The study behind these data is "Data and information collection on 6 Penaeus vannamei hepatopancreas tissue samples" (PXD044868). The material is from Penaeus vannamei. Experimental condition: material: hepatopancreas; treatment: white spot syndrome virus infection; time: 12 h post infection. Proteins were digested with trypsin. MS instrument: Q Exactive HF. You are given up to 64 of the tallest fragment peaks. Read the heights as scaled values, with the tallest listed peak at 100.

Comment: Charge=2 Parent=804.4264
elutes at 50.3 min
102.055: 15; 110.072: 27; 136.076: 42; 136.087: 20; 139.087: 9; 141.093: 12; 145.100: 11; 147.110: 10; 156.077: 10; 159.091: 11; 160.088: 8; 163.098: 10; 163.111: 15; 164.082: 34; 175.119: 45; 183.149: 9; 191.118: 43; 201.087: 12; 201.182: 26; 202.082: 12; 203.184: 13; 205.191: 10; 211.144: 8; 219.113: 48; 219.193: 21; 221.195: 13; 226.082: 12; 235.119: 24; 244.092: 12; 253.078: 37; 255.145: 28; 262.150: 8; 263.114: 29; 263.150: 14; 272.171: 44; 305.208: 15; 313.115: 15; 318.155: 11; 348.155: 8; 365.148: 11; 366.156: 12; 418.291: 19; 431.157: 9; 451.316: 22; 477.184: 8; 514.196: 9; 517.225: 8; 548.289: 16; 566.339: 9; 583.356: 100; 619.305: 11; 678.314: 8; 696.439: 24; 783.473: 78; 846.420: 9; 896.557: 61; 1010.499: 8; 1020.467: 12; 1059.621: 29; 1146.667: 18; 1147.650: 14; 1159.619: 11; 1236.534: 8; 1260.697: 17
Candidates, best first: {"FAENSYLSLPTLPR": "confident"}
Mods: none
Chemical formula: C74H114N18O22
Error: +1.7 ppm
Precursor neutral mass: 1606.838 Da
Fragment ions:
583.356  y(5)
783.473  y(7)
896.557  y(8)
219.113  b(2)
175.119  y(1)
272.171  y(2)
191.118  a(2)
136.076  imm Y
1059.621  y(9)
255.145  y(2)-NH3
696.439  y(6)
1260.697  y(11)
102.055  imm E
244.092  internal-EN
202.082  internal-NS
201.087  internal-AE
226.082  internal-EN-H2O
365.148  internal-NSY
183.149  internal-LP-CO
348.155  b(3)
211.144  internal-LP